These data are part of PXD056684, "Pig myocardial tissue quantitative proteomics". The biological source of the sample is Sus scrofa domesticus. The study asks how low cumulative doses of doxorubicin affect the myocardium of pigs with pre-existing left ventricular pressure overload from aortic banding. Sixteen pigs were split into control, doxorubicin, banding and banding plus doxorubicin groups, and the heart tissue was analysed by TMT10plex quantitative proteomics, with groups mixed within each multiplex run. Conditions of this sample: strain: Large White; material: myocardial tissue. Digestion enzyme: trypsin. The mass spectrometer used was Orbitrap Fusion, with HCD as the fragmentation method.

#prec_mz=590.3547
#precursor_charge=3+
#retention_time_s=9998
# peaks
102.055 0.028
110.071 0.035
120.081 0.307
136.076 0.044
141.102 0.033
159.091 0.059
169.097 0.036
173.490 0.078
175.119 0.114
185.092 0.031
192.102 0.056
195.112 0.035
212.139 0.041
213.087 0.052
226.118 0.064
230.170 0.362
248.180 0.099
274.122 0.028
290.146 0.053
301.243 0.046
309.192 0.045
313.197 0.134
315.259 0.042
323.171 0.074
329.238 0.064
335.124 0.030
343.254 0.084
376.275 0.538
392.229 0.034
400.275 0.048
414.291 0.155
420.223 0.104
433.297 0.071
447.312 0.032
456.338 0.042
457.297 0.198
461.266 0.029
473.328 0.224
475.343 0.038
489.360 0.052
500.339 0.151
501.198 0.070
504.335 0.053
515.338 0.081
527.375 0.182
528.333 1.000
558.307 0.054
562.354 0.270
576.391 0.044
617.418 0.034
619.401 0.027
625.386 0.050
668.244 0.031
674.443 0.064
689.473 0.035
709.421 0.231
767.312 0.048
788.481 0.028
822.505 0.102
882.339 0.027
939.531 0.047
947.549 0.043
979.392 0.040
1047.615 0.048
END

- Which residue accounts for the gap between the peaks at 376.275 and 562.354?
  The observed gap, 186.079, agrees with the residue mass of tryptophan (W), 186.079.

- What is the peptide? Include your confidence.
  [+229.1629]-VAGAPPPQIFWK[+229.1629]
Match probability: 99%

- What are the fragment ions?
  - b4, 528.333
- y1, 376.275
- tag ion, 230.170
- immonium F, 120.081
- y2, 562.354
- y3, 709.421
- b3, 457.297
- a4, 500.339
- PPPQ internal, 420.223
- y4, 822.505
- PPQ internal, 323.171
- b1, 329.238
- PQ internal, 226.118
- immonium W, 159.091
- b5, 625.386
- b2, 400.275
- y6, 1047.615
- a1, 301.243
- b8, 947.549
- AP internal, 169.097
- PP internal, 195.112
- AP-CO internal, 141.102

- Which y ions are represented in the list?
  y1, y2, y3, y4 and y6.

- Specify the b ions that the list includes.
  b1, b2, b3, b4, b5 and b8.

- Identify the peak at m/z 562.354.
  m/z 562.354, ion y2, the last 2 residues (WK), charge 1+.